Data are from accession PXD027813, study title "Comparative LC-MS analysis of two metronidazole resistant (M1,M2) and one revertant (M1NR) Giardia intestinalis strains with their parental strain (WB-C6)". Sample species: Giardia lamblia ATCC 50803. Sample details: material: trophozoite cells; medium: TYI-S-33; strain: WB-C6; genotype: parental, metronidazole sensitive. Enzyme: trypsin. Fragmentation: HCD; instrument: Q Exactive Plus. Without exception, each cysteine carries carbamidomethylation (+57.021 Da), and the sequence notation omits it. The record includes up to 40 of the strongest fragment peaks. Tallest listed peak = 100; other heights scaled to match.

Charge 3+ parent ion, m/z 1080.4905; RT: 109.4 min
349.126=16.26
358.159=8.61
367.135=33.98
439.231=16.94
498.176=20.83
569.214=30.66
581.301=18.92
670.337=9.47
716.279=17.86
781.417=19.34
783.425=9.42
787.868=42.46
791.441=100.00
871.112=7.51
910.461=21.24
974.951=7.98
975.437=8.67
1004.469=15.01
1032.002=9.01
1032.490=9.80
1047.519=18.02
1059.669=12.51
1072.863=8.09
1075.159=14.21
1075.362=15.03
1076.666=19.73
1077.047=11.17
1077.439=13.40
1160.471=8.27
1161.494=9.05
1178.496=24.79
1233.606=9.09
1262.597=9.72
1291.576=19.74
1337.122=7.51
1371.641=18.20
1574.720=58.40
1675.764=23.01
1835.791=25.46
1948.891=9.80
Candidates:
#1 NDHMAFFDTVILCTPEDWHETVAAYTR (99%)
Precursor error: +0.3 ppm
Precursor neutral mass: 3238.450 Da
Ion assignments:
349.126=16.26 "b3-H2O"
358.159=8.61 "?"
367.135=33.98 "b3"
439.231=16.94 "y3"
498.176=20.83 "b4"
569.214=30.66 "b5"
581.301=18.92 "y5"
670.337=9.47 "?"
716.279=17.86 "b6"
781.417=19.34 "y7"
783.425=9.42 "?"
787.868=42.46 "y13++"
791.441=100.00 "?"
871.112=7.51 "?"
910.461=21.24 "y8"
974.951=7.98 "y16++"
975.437=8.67 "?"
1004.469=15.01 "?"
1032.002=9.01 "?"
1032.490=9.80 "?"
1047.519=18.02 "y9"
1059.669=12.51 "?"
1072.863=8.09 "?"
1075.159=14.21 "?"
1075.362=15.03 "?"
1076.666=19.73 "?"
1077.047=11.17 "?"
1077.439=13.40 "?"
1160.471=8.27 "b10-H2O"
1161.494=9.05 "?"
1178.496=24.79 "b10"
1233.606=9.09 "y10"
1262.597=9.72 "y21++"
1291.576=19.74 "b11"
1337.122=7.51 "?"
1371.641=18.20 "y23++"
1574.720=58.40 "y13"
1675.764=23.01 "y14"
1835.791=25.46 "y15"
1948.891=9.80 "y16"